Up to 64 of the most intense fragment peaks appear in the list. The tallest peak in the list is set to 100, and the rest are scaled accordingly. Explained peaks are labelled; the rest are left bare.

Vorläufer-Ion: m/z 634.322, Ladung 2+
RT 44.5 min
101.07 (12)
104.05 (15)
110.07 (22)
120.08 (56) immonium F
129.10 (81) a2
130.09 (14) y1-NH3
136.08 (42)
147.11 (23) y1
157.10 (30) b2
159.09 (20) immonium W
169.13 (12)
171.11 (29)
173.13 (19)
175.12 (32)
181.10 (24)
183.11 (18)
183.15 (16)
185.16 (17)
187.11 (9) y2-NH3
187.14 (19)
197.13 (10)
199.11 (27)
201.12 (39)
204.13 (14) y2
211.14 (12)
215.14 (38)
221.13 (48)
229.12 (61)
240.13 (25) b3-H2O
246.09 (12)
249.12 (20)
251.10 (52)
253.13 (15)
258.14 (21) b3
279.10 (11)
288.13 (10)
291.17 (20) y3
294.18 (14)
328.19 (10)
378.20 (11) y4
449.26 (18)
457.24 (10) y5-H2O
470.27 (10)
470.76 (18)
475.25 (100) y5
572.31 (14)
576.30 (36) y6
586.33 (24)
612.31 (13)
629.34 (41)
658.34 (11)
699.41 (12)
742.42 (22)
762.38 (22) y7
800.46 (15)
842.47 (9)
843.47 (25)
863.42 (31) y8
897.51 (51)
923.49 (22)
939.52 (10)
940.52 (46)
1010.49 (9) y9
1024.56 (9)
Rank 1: GVTFTWTPSSGK, confident, 99%
PTMs: none | Formula: C58H86N14O18 | Theoretical neutral mass: 1266.6245 Da | Share of listed intensity explained: 34% | Backbone bonds with an ion: 10 of 11 | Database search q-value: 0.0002 | Protein match: Immunoglobulin heavy constant alpha 1 (IGHA1, P01876) | Residues whose order the peaks leave open: G1-V2

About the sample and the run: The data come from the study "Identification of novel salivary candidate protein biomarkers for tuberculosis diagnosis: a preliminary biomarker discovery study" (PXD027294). Source species: Homo sapiens. Digestion protease: trypsin. These are HCD spectra acquired on Q Exactive.